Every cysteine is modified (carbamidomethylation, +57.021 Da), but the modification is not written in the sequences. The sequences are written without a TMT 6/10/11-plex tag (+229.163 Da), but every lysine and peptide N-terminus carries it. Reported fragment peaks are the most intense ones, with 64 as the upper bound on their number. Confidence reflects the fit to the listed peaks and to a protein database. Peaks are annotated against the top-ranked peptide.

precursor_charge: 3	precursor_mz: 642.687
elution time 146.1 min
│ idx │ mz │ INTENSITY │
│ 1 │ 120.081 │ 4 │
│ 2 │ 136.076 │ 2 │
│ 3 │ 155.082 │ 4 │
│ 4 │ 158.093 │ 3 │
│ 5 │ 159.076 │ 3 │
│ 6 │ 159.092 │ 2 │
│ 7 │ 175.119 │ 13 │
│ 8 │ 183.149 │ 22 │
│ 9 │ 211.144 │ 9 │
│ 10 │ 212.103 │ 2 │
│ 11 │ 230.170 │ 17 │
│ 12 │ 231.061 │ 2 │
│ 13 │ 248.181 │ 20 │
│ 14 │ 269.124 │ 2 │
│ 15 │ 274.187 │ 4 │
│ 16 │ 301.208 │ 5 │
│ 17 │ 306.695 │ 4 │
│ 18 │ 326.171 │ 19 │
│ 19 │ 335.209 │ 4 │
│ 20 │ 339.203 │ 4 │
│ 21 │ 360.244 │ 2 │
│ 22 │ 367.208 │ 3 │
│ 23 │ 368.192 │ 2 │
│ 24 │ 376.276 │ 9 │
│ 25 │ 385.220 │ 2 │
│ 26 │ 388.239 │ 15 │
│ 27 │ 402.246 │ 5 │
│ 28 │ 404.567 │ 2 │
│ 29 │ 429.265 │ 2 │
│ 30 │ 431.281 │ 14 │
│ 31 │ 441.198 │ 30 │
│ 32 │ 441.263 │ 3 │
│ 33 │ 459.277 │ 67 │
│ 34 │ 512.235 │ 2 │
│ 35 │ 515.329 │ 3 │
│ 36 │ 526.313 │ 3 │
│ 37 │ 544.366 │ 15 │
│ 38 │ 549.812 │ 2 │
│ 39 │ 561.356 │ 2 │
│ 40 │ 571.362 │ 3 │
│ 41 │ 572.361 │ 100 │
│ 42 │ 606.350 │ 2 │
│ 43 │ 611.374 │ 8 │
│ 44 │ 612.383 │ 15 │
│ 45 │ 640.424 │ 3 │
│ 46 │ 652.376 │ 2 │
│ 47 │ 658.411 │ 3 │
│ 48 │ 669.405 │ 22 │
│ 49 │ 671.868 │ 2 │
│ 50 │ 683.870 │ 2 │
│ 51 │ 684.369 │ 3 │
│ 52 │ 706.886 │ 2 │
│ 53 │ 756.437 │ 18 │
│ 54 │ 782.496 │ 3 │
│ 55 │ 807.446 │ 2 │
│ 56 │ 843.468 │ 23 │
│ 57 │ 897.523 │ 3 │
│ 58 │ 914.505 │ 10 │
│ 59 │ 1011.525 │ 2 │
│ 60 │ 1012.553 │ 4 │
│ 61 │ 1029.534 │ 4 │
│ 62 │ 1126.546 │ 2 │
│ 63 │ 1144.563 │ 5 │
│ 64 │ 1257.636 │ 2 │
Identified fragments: y(1) at 175.119; y(2) at 274.187; y(3) at 402.246; y(4) at 515.329; y(5) at 612.383; y(5)²⁺ at 306.695; y(6)²⁺ at 335.209; y(7) at 756.437; y(8) at 843.468; y(9) at 914.505; y(10) at 1029.534; y(11) at 1144.563; b(1) at 301.208; b(2) at 388.239; b(3) at 459.277; b(4) at 572.361; b(6) at 782.496; b(7) at 897.523; b(8) at 1012.553; y(1)-NH3 at 158.093; y(3)-NH3 at 385.220; y(6)-NH3 at 652.376; y(10)-H2O at 1011.525; y(11)-H2O at 1126.546; b(3)-H2O at 441.263; a(2) at 360.244; a(3) at 431.281; a(4) at 544.366; GP internal at 155.082; SA internal at 159.076; IP-CO internal at 183.149; IP internal at 211.144; DD internal at 231.061; PLD internal at 326.171; PIQ internal at 339.203; PLDD internal at 441.198; PLDDA internal at 512.235; cleaved tag at 230.170
Proposed peptide: ASAIPLDDASSGPIQVR
ID confidence: high
Next best: n/a
Modifications: only the fixed ones
Explained intensity: 81%
Cleavages seen: 15 of 16
Protein match: 3'-5' exoribonuclease HELZ2 (HELZ2, Q9BYK8)
Location: 1389-1405
Organism: Homo sapiens
Order not fixed by the main ion series: P5-L6

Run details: Origin (species): Homo sapiens. Digestion was done with trypsin. Tandem mass spectra were obtained on Q Exactive by means of HCD fragmentation.